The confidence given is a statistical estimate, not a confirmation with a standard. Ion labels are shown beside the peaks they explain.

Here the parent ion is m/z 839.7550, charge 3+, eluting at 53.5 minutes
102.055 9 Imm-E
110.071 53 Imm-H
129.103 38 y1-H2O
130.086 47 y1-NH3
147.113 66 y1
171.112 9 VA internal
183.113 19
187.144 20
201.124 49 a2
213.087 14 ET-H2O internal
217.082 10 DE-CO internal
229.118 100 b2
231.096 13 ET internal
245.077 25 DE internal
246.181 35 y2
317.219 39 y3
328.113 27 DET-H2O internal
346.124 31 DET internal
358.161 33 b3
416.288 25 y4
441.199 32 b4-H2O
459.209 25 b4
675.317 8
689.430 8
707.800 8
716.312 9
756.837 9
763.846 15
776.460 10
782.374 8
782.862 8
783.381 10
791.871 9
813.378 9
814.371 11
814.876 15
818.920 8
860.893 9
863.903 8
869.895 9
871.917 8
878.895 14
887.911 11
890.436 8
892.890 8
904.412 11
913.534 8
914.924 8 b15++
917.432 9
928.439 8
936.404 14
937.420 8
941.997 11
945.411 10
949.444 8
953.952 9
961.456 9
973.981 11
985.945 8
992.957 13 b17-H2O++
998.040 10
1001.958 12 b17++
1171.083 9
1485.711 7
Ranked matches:
1) IDETIEEIREM(ox)QTHSSSVVAVK [0.90]
PTMs: oxidation on M11; Molecular formula: C105H177N29O40S; Precursor mass error: +0.1 ppm; Cleavages seen: 9 of 21; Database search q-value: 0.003

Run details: The material is from Haloferax volcanii. The sample: material: cytoplasmic extract, nickel affinity eluate; extract: His6-tag co-affinity isolation, tryptic digest. The peptides come from proteins digested with trypsin. Instrument and fragmentation method: LTQ Orbitrap Velos, HCD.